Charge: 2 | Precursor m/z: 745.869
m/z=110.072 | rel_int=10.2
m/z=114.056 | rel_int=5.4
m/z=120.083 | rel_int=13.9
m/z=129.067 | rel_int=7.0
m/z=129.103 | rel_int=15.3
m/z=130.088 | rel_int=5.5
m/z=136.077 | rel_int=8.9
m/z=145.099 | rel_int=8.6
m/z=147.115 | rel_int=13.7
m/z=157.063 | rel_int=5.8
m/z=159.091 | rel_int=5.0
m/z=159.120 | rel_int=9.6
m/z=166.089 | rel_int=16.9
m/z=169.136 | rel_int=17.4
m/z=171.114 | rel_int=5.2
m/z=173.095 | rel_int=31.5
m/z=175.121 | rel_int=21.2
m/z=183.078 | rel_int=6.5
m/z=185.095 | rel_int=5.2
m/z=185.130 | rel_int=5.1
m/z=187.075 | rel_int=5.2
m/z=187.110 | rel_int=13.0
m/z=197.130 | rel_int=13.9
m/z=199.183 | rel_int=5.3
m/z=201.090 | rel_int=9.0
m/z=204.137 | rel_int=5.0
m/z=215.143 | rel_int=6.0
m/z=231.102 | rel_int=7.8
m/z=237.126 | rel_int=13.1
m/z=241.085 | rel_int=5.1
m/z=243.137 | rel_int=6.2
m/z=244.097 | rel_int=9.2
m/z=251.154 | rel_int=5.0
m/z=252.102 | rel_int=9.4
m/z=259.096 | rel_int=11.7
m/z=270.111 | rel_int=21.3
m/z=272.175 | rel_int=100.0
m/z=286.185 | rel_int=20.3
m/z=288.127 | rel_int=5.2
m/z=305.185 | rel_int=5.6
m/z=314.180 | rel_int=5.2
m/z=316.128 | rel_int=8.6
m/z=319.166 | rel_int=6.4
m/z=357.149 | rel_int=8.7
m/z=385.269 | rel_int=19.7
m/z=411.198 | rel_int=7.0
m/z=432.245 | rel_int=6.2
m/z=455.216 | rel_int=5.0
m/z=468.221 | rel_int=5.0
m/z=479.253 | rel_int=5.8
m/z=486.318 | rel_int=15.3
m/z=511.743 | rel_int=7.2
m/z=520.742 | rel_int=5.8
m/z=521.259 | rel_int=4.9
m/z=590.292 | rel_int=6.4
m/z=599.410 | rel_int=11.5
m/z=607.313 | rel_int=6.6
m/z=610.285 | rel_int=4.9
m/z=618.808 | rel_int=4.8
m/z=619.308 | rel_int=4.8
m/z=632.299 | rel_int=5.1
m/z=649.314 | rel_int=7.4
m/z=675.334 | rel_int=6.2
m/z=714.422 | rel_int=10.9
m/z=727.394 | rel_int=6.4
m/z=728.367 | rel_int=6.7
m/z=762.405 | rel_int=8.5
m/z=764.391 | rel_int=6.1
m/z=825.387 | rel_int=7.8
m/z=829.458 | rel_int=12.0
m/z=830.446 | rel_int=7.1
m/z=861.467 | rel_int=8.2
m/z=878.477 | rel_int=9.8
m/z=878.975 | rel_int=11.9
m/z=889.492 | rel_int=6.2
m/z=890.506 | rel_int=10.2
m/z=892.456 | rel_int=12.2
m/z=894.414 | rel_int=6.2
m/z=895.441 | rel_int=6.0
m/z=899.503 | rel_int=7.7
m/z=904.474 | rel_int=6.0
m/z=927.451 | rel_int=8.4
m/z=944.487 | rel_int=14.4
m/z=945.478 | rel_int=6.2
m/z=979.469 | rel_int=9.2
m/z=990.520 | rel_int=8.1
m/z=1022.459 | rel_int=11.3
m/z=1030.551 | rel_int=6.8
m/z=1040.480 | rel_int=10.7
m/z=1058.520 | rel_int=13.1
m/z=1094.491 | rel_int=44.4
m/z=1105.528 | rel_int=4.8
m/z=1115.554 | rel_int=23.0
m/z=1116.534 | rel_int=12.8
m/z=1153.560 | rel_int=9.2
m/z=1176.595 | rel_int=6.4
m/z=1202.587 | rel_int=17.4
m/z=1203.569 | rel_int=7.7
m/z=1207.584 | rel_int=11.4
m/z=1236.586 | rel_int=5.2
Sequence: EELTSHQSQLTAF
Certainty: 85%
Mods: none
Elemental formula: C64H99N17O24
Monoisotopic mass: 1489.7049 Da
Share of listed intensity explained: 15%
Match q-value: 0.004
From protein: HEAT repeat-containing protein 1 (HEATR1, Q9H583)
Protein positions: 1858-1870
Taxon: Homo sapiens
Precursor neutral mass: 1489.723 Da
Residues whose order the peaks leave open: L3-Q7, S8-Q9
Interpreted peaks: immonium H at 110.07 | immonium F at 120.08 | y1+ at 166.09 | a2+ at 231.10 | y2+ at 237.13 | b2-H2O+ at 241.09 | b2+ at 259.10 | b4-H2O+ at 455.22 | b9-H2O++ at 511.74 | b9++ at 520.74 | b11-H2O++ at 618.81 | b11-H2O++ iso1 at 619.31 | b7+ at 825.39 | b8-H2O+ at 894.41 | b9-H2O+ at 1022.46 | b9+ at 1040.48 | b10+ at 1153.56

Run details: Sampled organism(s): Homo sapiens. Recorded for this sample: strain: HK-2; material: cells. Proteins were proteolysed with trypsin. Acquisition details: instrument Q Exactive, fragmentation HCD.